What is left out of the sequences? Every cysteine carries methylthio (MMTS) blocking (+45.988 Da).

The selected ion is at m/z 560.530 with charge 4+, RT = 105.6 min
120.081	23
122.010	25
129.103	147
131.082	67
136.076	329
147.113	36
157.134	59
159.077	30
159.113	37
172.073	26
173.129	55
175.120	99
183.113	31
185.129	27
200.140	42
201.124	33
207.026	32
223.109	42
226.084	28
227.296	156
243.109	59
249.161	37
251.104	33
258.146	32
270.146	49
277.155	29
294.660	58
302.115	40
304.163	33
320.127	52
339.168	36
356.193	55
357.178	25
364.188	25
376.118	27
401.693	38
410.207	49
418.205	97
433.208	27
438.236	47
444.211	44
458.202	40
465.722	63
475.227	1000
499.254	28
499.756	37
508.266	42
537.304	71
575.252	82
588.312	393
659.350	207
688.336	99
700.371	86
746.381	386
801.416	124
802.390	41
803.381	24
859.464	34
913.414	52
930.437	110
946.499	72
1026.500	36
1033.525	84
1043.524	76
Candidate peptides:
1. AKEDMLNQLYSSISAIGNER	0.99
PTMs: none | Molecular formula: C94H155N27O34S | Monoisotopic mass: 2238.0950 Da | Intensity explained: 77% | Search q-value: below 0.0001 | Observed mass: 2238.091 Da
Ion assignments:
- 175.120: y1
- 304.163: y2
- 418.205: y3
- 475.227: y4
- 588.312: y5
- 294.660: y5(2+)
- 659.350: y6
- 746.381: y7
- 859.464: y8
- 946.499: y9
- 1033.525: y10
- 200.140: b2
- 444.211: b4
- 575.252: b5
- 688.336: b6
- 401.693: b7(2+)
- 930.437: b8
- 465.722: b8(2+)
- 1043.524: b9
- 458.202: y4-17
- 508.266: y10-18(2+)
- 183.113: b2-17
- 913.414: b8-17
- 1026.500: b9-17
- 131.082: internal-SA-28
- 157.134: internal-AI-28
- 159.077: internal-SA
- 172.073: internal-GN
- 173.129: internal-SI-28
- 185.129: internal-AI
- 201.124: internal-SI
- 223.109: internal-YS-28
- 243.109: internal-NQ
- 249.161: internal-LY-28
- 251.104: internal-YS
- 258.146: internal-KE
- 277.155: internal-LY
- 356.193: internal-LNQ
- 364.188: internal-LYS
- 376.118: internal-EDM
- 136.076: immonium Y

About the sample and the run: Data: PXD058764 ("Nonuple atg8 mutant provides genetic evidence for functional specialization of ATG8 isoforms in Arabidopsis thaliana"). Sample source (organism): Arabidopsis thaliana. Recorded for this sample: strain: Col-0; material: seedlings, 7-day-old; extract: streptavidin pull-down of biotinylated proteins, on-bead trypsin digest. Digestion protease: trypsin. Acquisition: HCD on Orbitrap Exploris 480.